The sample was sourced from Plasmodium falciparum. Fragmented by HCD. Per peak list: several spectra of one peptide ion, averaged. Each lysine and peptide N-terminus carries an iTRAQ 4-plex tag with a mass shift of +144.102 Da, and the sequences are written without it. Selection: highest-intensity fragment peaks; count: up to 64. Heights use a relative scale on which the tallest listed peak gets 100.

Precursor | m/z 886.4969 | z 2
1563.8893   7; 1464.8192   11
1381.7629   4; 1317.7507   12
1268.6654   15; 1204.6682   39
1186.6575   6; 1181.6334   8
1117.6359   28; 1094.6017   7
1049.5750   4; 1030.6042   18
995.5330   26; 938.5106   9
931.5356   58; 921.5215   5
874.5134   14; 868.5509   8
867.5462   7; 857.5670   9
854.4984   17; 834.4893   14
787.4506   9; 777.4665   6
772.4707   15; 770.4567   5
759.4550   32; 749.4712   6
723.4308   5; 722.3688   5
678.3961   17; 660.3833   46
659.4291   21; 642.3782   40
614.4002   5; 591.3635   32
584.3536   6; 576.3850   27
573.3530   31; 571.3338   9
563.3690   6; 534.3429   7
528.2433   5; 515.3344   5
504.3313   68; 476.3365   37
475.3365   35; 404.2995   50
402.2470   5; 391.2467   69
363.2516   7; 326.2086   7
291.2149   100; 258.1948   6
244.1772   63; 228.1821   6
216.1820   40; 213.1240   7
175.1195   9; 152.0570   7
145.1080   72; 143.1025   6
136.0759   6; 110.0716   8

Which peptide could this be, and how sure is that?
VFLSSVGSQM[Oxidation]TAIK - 99%

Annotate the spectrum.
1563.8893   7 n/a; 1464.8192   11 y13-CH4SO
1381.7629   4 n/a; 1317.7507   12 y12-CH4SO
1268.6654   15 y11; 1204.6682   39 y11-CH4SO
1186.6575   6 n/a; 1181.6334   8 y10
1117.6359   28 y10-CH4SO; 1094.6017   7 y9
1049.5750   4 b9; 1030.6042   18 y9-CH4SO
995.5330   26 y8; 938.5106   9 y7
931.5356   58 y8-CH4SO; 921.5215   5 b8
874.5134   14 y7-CH4SO; 868.5509   8 n/a
867.5462   7 n/a; 857.5670   9 n/a
854.4984   17 parent-CH4SO++; 834.4893   14 b7
787.4506   9 n/a; 777.4665   6 b6
772.4707   15 n/a; 770.4567   5 n/a
759.4550   32 b6-H2O; 749.4712   6 a6
723.4308   5 n/a; 722.3688   5 n/a
678.3961   17 b5; 660.3833   46 b5-H2O
659.4291   21 y5-CH4SO; 642.3782   40 n/a
614.4002   5 n/a; 591.3635   32 b4
584.3536   6 n/a; 576.3850   27 y4
573.3530   31 b4-H2O; 571.3338   9 n/a
563.3690   6 a4; 534.3429   7 n/a
528.2433   5 n/a; 515.3344   5 n/a
504.3313   68 b3; 476.3365   37 a3
475.3365   35 y3; 404.2995   50 y2
402.2470   5 n/a; 391.2467   69 b2
363.2516   7 a2; 326.2086   7 n/a
291.2149   100 y1; 258.1948   6 n/a
244.1772   63 b1; 228.1821   6 n/a
216.1820   40 a1; 213.1240   7 n/a
175.1195   9 n/a; 152.0570   7 n/a
145.1080   72 intact tag; 143.1025   6 n/a
136.0759   6 n/a; 110.0716   8 n/a